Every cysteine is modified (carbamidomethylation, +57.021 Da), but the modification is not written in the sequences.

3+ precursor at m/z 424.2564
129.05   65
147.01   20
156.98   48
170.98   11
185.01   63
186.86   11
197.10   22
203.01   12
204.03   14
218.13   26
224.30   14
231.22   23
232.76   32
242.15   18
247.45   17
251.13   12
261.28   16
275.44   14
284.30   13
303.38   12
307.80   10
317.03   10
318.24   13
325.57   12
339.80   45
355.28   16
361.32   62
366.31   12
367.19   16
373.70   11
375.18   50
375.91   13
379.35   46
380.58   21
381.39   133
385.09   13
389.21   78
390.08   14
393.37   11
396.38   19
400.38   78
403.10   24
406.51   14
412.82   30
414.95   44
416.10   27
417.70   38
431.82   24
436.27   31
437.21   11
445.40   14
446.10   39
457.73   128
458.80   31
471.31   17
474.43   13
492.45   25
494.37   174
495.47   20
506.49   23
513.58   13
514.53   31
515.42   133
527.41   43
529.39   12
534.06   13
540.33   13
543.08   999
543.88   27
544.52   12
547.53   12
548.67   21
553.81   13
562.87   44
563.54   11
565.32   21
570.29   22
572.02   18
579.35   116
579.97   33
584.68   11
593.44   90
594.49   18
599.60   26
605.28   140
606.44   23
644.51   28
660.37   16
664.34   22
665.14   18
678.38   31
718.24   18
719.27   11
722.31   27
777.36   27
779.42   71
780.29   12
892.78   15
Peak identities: 218.13 (y2+), 494.37 (y4+), 593.44 (y5+), 779.42 (y7+), 515.42 (y9++), 579.35 (y10++), 379.35 (b3+), 492.45 (b4+), 678.38 (b6+), 339.80 (b6++), 527.41 (b9++), 562.87 (b10++), 361.32 (b3-H2O+), 381.39 (y3+ or y7-H2O++), 495.47 (y4+ isotope), 594.49 (y5+ isotope), 780.29 (y7+ isotope)
Best match: LKHIGEVLYAK
Certainty: 0.99
Modified residues: none; Precursor error: +2.2 ppm; Matched intensity: 27%; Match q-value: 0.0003; Order taken from the database: G5-E6, L8-Y9

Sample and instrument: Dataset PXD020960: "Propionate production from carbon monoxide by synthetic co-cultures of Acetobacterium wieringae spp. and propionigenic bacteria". Organisms in this study: Acetobacterium wieringae and Anaerotignum neopropionicum DSM 3847. Conditions of this sample: strain: Acetobacterium wieringae strain JM + Anaerotignum neopropionicum DSM 3847; material: cell pellet; treatment: carbon monoxide with 20 mM acetate; medium: basal medium with 1 mM formate, 0.1 g/L yeast extract, 20 mM acetate, CO/N2/CO2 (50:30:20) headspace; time: day 4; extract: SDS lysate, in-gel trypsin digest; fraction: gel slice 1. Protease used: trypsin. The instrument in this experiment was LTQ Orbitrap; ions were fragmented by CID. The fragment scans are low resolution (about ±0.5 m/z).